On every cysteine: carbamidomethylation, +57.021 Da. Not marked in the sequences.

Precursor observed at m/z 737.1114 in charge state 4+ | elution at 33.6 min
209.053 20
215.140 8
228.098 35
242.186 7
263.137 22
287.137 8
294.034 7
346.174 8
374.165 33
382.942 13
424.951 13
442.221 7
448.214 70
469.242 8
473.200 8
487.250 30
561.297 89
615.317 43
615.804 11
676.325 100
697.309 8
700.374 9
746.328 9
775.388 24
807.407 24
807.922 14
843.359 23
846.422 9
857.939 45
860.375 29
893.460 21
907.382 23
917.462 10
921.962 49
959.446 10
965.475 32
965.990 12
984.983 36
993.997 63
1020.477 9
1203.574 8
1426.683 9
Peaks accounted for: 448.214 -> y4+ | 561.297 -> y5+ | 676.325 -> y6+ | 775.388 -> y7+ | 846.422 -> y8+ | 917.462 -> y9+ | 807.407 -> y16++ | 857.939 -> y17++ | 893.460 -> y18++ | 921.962 -> y19++ | 965.475 -> y20++ | 993.997 -> y21++ | 374.165 -> b4+ | 487.250 -> b5+ | 746.328 -> b8+ | 860.375 -> b9+ | 959.446 -> b10+ | 287.137 -> y2-NH3+ | 984.983 -> y21-H2O++ | 228.098 -> b3-H2O+ | 469.242 -> b5-H2O+ | 843.359 -> b9-NH3+
Best candidate: SSAQLSDGNVGSGATGSRPEGLAAVDIGSER
ID confidence: 99%
Close rivals: none in contention
Mods: none
Formula: C118H197N39O49
Monoisotopic mass: 2944.4122 Da
Mass error: +1.4 ppm
Bonds covered: 16 of 30
Protein: Zinc finger protein 185 (ZNF185, O15231)
Location: 341-371
Species: Homo sapiens
Neutral mass: 2944.416 Da
Order not shown by the fragments: S1-Q4, S6-G8, G16-L22, G28-R31

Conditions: The material is from Homo sapiens. The peptides result from digestion with trypsin. Instrument: Q Exactive HF; fragmentation: HCD.